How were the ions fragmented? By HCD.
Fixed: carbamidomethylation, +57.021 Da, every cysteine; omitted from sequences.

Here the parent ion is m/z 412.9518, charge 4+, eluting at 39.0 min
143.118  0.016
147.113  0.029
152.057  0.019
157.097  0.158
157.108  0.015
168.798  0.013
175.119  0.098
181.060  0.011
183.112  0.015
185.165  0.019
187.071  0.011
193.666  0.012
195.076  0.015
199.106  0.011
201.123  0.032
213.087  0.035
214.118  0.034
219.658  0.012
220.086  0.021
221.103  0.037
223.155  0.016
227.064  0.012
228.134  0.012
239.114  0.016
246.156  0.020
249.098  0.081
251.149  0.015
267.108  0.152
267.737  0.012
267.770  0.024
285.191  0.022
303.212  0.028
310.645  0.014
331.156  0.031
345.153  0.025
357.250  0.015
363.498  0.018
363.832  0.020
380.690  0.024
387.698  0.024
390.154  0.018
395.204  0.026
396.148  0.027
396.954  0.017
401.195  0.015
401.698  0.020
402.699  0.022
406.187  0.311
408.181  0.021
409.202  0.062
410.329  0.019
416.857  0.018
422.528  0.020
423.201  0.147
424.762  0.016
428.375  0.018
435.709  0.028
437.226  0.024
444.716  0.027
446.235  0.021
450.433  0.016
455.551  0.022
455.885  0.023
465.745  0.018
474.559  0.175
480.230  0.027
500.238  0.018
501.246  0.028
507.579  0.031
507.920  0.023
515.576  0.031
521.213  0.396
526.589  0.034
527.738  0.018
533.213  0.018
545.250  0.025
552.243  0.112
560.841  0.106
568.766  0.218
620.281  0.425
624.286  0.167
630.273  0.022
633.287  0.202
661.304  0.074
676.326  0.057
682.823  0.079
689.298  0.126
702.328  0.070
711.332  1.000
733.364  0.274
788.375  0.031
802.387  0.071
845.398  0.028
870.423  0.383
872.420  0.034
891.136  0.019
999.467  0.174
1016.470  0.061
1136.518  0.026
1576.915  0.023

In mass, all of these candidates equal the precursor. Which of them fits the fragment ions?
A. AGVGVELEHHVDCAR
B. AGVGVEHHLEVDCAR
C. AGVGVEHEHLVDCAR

AGVGVEHEHLVDCAR, labeled C.

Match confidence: 0.99
Annotation: int. GV (157.097) | y1-18 (157.108) | y1 (175.119) | int. GVG (214.118) | int. HL-28 (223.155) | b3 (228.134) | int. EH-28 (239.114) | y2 (246.156) | int. EH-18 (249.098) | int. HL (251.149) | int. EH (267.108) | y5^2 (310.645) | int. EHE (396.148) | y3 (406.187) | y10^3 (422.528) | int. GVEH (423.201) | y11^3 (455.551) | y11^3 iso1 (455.885) | y12^3 (474.559) | y8^2 (500.238) | y13^3 (507.579) | y4 (521.213) | y14^3 (526.589) | int. EHEH (533.213) | y9^2 (568.766) | y5 (620.281) | y10-18^2 (624.286) | y10^2 (633.287) | y11^2 (682.823) | b13^2 (702.328) | y12^2 (711.332) | y6 (733.364) | y7 (870.423) | y8 (999.467) | y9 (1136.518)